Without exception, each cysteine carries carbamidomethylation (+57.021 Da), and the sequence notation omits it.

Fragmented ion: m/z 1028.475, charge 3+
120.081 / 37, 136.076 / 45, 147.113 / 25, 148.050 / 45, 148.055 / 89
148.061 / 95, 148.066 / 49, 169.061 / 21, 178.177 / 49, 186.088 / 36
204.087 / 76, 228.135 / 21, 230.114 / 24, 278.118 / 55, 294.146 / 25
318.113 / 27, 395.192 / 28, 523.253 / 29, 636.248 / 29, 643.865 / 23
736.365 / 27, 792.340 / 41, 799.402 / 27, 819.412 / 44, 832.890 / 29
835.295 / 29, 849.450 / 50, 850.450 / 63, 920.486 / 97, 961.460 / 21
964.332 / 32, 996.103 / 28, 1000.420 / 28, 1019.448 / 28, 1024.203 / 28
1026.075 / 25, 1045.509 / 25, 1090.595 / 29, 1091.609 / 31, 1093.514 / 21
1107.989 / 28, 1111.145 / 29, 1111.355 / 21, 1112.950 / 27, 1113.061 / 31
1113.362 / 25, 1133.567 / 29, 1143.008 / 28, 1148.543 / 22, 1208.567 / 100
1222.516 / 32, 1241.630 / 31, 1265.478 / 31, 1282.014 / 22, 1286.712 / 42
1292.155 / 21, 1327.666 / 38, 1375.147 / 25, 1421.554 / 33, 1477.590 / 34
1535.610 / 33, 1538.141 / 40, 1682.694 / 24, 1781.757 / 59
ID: SPLTICFPEYPGSNTYEDAAAYIQTQF
Assignment confidence: good, 90%
Mods: only the fixed ones
Chemical formula: C140H199N31O46S
Share of listed intensity explained: 15%
Backbone bonds with an ion: 7 of 26
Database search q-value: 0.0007
Protein: Guanine nucleotide-binding protein G(o) subunit alpha (Gnao1, P18872)
Taxon: Mus musculus
Fragment ions:
y2	294.146
y3	395.192
y4	523.253
y6	799.402
b7	819.412
b9	1045.509
b10	1208.567
Imm-F	120.081
Imm-Y	136.076

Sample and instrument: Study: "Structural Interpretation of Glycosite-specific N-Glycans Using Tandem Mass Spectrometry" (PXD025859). Recorded for this sample: organism: Mus musculus; material: brain; treatment: untreated; extract: MAX glycopeptide enrichment. Enzymatic digestion was performed using trypsin. Instrument = Orbitrap Fusion Lumos; fragmentation = HCD.